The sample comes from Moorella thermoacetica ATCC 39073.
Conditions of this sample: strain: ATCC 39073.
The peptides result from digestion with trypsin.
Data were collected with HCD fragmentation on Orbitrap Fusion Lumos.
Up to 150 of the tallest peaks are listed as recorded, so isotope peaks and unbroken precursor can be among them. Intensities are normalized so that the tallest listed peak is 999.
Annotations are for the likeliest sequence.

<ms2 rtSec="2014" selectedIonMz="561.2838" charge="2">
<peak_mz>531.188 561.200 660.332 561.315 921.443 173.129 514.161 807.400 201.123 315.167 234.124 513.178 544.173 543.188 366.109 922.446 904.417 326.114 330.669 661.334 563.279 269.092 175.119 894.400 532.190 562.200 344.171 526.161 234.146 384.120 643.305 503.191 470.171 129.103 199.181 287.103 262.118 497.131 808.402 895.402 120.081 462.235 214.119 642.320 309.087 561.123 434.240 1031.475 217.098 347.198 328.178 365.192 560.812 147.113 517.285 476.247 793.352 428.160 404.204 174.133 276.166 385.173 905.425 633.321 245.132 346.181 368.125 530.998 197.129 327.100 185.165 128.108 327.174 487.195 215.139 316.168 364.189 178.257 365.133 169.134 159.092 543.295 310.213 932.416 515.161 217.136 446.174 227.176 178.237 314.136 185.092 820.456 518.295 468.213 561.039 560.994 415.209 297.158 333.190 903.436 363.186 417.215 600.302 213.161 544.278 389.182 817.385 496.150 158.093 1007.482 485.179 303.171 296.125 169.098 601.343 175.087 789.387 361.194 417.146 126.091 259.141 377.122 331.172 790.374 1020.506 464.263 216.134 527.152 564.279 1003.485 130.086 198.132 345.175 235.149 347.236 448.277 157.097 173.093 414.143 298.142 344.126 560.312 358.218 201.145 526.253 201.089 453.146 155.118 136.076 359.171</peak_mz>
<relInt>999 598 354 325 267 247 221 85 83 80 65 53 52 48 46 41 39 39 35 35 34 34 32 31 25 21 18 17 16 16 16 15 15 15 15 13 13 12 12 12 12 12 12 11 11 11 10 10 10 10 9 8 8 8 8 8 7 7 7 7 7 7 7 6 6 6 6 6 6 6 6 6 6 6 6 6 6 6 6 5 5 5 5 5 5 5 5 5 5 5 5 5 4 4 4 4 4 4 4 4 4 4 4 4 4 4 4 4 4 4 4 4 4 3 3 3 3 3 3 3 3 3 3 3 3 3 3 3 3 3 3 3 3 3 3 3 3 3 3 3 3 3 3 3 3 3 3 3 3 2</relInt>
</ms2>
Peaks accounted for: 175.12 [y1], 276.17 [y2], 476.25 [y4], 563.28 [y5], 660.33 [y6], 330.67 [y6 2+], 807.40 [y7], 404.20 [y7 2+], 921.44 [y8], 1020.51 [y9], 201.12 [b2], 315.17 [b3], 462.24 [b4], 158.09 [y1-NH3], 259.14 [y2-NH3], 642.32 [y6-H2O], 643.31 [y6-NH3], 789.39 [y7-H2O], 790.37 [y7-NH3], 903.44 [y8-H2O], 904.42 [y8-NH3], 1003.49 [y9-NH3], 297.16 [b3-H2O], 298.14 [b3-NH3], 173.13 [a2], 434.24 [a4], 157.10 [int PS-CO], 173.09 [int AT], 185.09 [int PS], 201.09 [int EA], 214.12 [int VN], 234.12 [int NF-CO], 262.12 [int NF], 296.13 [int PSE-H2O], 314.14 [int PSE], 359.17 [int NFP], 385.17 [int PSEA], 120.08 [immonium F], 174.13 [a2 iso1], 316.17 [b3 iso1], 331.17 [y6 2+ iso1], 564.28 [y5 iso1], 661.33 [y6 iso1], 808.40 [y7 iso1], 905.43 [y8-NH3 iso1], 922.45 [y8 iso1]
Sequences that fit:
  TVNFPSEATR, probability 0.99
Molecular formula: C48H76N14O17
Mass error: +1.6 ppm
Intensity explained: 34%
Order taken from the database: E7-A8